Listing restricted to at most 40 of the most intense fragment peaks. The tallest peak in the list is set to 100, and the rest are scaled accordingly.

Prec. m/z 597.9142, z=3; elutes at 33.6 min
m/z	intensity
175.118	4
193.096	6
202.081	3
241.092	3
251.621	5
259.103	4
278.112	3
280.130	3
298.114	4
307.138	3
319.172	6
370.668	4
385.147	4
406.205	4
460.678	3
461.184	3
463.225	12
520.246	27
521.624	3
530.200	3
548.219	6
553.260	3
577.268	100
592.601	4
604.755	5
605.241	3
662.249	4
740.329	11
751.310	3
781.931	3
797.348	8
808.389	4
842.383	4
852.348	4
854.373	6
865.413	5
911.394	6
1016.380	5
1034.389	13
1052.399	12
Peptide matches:
- GGSGGSYGGGGSGGGYGGGSGSR (confident, 99%)
PTMs: none
Calculated mass: 1790.7204 Da
Precursor error: +0.2 ppm
Intensity explained: 80%
Order not shown by the fragments: G1-S3, G5-S12, G21-S22
Matched peaks: 577.268 [y7] | 520.246 [y6] | 1034.389 [b15-H2O] | 1052.399 [b15] | 463.225 [y5] | 740.329 [y8] | 797.348 [y9] | 319.172 [y3] | 911.394 [y11] | 854.373 [y10] | 604.755 [y16-H2O++] | 251.621 [y6-H2O++] | 406.205 [y4] | 385.147 [b6-H2O] | 298.114 [b5-H2O] | 662.249 [b9-H2O] | 175.118 [y1] | 259.103 [b4] | 370.668 [y8++] | 202.081 [b3] | 280.130 [y7-H2O++] | 241.092 [b4-H2O] | 278.112 [int(YGG)]

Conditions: Derived from Arabidopsis thaliana. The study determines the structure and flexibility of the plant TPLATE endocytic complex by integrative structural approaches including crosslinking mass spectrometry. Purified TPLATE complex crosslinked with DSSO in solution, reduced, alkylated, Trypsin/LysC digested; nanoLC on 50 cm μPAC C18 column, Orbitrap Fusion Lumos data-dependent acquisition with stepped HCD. The protease here was trypsin.